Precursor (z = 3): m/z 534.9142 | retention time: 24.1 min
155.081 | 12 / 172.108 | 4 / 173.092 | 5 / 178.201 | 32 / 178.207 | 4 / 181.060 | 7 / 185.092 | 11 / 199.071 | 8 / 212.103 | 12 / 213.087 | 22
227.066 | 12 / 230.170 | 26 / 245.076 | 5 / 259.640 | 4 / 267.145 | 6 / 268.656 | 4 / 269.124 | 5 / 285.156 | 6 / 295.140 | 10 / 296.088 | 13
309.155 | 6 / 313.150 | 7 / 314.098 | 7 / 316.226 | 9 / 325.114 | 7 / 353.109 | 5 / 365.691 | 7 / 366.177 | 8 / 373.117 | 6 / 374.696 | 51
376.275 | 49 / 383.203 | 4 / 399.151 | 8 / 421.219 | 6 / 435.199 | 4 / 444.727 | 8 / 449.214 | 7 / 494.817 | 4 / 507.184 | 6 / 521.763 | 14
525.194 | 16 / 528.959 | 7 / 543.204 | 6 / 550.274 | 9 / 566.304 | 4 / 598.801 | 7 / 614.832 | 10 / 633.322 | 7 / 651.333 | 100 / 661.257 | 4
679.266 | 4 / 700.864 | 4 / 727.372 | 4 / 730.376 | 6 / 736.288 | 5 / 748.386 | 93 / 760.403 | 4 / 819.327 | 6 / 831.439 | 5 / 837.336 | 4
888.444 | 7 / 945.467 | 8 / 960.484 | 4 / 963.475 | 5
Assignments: y3 = 651.333 | y4 = 748.386 | y4++ = 374.696 | y1 = 376.275 | cleaved tag = 230.170 | internal PD = 213.087 | b6-H2O = 525.194 | y8-H2O++ = 521.763 | internal GPG = 212.103 | internal GP = 155.081 | b2-H2O = 227.066 | internal PD-CO = 185.092 | y9-H2O++ = 550.274 | y6-H2O++ = 444.727 | y7-H2O = 945.467 | internal PGPGG = 366.177 | y10-H2O++ = 598.801 | y3-H2O = 633.322 | b3-H2O = 314.098 | internal PGGT = 313.150 | y4-H2O++ = 365.691 | y6-H2O = 888.444 | b6 = 543.204 | y4-H2O = 730.376 | internal PDC[+57.0215] = 373.117 | internal GPGP = 309.155 | internal GPGG = 269.124 | b2 = 245.076 | b9-H2O = 736.288 | y7 = 963.475 | b10-H2O = 837.336 | b8-H2O = 679.266 | y2++ = 268.656
Sequences that fit: {"EDSGPGPGGTPDC[+57.0215]K[+229.1629]": "near certain, 99%"}
Mods: carbamidomethylation on C13 and a TMT 6/10/11-plex tag on K14; Chemical formula: C62[13C]4H104N17[15N]O26S; Matched intensity: 72%; Cleavages seen: 7 of 13; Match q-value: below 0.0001; Order not shown by the fragments: E1-D2, S3-G6, G8-T10

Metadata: The sample was obtained from Mus musculus. Experimental condition: run type: fraction series; material: liver; genotype: Hlcs floxed; time: 24 h fasted; tmt mix: eGFP-injected control and iCre-injected Hlcs liver knockout; fraction: 22. Protein cleavage by trypsin. The instrument in this experiment was Orbitrap Fusion Lumos; ions were fragmented by HCD.